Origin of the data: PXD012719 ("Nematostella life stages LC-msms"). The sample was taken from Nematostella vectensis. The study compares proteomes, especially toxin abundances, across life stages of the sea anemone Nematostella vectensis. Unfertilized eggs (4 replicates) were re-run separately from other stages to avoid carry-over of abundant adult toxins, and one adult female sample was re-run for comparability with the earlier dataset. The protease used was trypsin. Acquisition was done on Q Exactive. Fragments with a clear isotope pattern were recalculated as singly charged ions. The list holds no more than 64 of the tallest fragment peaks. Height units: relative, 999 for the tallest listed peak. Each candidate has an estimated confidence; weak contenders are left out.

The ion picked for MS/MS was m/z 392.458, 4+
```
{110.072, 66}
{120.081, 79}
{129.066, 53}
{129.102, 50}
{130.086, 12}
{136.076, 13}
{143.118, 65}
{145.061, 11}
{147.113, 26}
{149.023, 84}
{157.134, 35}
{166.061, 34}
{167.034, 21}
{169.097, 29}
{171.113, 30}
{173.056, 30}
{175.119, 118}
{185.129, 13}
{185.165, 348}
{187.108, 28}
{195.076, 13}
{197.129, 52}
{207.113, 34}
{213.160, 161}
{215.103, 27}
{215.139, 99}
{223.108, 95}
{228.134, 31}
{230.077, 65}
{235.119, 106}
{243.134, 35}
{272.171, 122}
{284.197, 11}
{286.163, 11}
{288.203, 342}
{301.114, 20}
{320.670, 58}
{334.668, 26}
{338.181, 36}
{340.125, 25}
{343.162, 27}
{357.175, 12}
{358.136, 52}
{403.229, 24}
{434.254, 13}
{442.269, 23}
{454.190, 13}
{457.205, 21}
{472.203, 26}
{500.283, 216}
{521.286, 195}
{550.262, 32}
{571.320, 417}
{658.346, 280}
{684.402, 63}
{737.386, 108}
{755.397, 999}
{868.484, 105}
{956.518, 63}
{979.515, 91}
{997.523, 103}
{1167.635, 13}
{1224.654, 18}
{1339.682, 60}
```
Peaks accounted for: 175.12 y1 +R, 434.25 y3 +MK, 521.29 y4 +S, 658.35 y5 +H, 755.40 y6 +P, 868.48 y7 +I, 997.52 y8 +E, 1167.64 y10 +GL, 1224.65 y11 +G, 1339.68 y12 +D, 129.07 b2 +GA, 228.13 b3 +V, 343.16 b4 +D, 457.21 b6 +GG, 320.67 y5-H2O^2+, 737.39 y6-H2O, 979.52 y8-H2O, 143.12 int. AV-CO, 145.06 int. DG-CO, 171.11 int. AV, 173.06 int. DG, 187.11 int. VD-CO, 215.10 int. VD, 215.14 int. LE-CO, 230.08 int. DGG, 235.12 int. PH, 243.13 int. LE, 357.18 int. GGLE, 110.07 H immonium
Assignment: GAVDGGLEIPHSMKR (99%)
Mods: none
Formula: C66H111N21O21S
Intensity explained: 52%
Backbone bonds with an ion: 12 of 14
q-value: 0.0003
Measured neutral mass: 1565.803 Da